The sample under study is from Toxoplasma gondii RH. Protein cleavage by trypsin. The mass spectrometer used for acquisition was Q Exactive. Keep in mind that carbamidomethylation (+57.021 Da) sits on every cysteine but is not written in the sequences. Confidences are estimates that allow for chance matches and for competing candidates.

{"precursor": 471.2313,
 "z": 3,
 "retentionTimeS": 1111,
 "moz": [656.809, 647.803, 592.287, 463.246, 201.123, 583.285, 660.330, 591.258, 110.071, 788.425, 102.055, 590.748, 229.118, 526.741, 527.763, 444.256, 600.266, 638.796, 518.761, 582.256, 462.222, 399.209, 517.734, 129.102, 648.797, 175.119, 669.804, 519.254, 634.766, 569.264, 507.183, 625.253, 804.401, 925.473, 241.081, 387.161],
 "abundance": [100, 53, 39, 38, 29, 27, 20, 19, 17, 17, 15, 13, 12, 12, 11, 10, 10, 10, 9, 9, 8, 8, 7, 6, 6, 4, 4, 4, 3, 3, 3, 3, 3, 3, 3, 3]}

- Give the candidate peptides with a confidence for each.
  VEEEHKNREEL, probability 99%

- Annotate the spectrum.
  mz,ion
102.06,imm(E)
110.07,imm(H)
201.12,a2
229.12,b2
463.25,y7²⁺
518.76,y8-H2O²⁺
519.25,y8-NH3²⁺
527.76,y8²⁺
583.29,y9-H2O²⁺
592.29,y9²⁺
647.80,y10-H2O²⁺
656.81,y10²⁺
660.33,y5
788.43,y6

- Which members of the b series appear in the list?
  b2.

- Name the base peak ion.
  The m/z 656.809 peak is y10²⁺, meaning the last 10 residues (EEEHKNREEL), charge 2+.

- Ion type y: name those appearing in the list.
  y5, y6, y7, y8, y9 and y10.